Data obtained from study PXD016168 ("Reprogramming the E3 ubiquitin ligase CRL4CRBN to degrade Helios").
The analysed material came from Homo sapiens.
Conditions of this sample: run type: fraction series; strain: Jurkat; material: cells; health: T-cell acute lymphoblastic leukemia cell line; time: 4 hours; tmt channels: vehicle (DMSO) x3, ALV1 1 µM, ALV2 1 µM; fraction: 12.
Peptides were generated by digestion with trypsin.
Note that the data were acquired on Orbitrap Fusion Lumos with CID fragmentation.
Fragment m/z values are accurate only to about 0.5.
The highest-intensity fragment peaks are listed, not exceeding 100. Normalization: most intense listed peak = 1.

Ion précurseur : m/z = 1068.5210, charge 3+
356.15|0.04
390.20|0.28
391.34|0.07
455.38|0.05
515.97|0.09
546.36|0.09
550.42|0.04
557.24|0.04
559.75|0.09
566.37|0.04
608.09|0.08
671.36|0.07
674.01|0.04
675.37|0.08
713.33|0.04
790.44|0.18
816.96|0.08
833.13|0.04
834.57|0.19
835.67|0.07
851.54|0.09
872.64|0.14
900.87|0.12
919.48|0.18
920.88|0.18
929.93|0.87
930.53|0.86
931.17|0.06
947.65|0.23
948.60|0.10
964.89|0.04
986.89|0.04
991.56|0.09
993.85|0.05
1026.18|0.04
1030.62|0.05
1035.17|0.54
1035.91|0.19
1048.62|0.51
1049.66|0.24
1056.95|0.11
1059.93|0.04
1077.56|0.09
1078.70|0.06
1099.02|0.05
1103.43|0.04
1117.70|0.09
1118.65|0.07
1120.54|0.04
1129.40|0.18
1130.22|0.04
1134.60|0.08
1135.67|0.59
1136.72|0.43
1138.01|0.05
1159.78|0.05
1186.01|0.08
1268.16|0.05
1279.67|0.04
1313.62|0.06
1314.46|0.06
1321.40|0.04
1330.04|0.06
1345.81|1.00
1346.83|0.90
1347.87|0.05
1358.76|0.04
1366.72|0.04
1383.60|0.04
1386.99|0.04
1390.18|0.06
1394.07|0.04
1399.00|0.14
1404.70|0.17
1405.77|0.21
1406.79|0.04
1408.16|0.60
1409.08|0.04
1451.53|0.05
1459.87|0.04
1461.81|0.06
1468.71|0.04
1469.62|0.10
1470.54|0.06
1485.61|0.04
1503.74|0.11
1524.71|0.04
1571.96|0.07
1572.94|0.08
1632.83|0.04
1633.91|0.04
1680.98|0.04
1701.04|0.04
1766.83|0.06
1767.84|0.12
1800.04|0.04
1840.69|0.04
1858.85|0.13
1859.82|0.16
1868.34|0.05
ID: (tmt)-VLDNYLTSPLPEEVD(-h2o)ETSAEDEGVSQR (weak, 55%) or (tmt)-VLDNYLTSPLPEEVDET(-h2o)SAEDEGVSQR (very weak, 20%) or (tmt)-VLDNYLTSPLPEEVDE(-h2o)TSAEDEGVSQR (very weak, 10%)
Same sequence; the site is what is uncertain.
Organism: Homo sapiens
Assignments (top candidate): {"y3": 390.20, "y3 isotope": 391.34, "y5": 546.36, "b4": 671.36, "y6": 675.37, "y7": 790.44, "y15++": 816.96, "b5": 834.57, "b5 isotope": 835.67, "y16-H2O++": 872.64, "b14++": 900.87, "y8": 919.48, "y17-H2O++": 920.88, "y17++": 929.93, "b6": 947.65, "b6 isotope": 948.60, "b7-H2O": 1030.62, "y19++": 1035.17, "b7": 1048.62, "b7 isotope": 1049.66, "y10": 1077.56, "b8-H2O": 1117.70, "y21++": 1129.40, "b8": 1135.67, "b8 isotope": 1136.72, "y22++": 1186.01, "b10": 1345.81, "b10 isotope": 1346.83, "b24-H2O++": 1399.00, "y13": 1404.70, "b24++": 1408.16, "y14": 1503.74, "b12": 1571.96, "b12 isotope": 1572.94, "y15": 1632.83, "y15 isotope": 1633.91, "b13": 1701.04, "b14": 1800.04, "y17": 1858.85, "y17 isotope": 1859.82}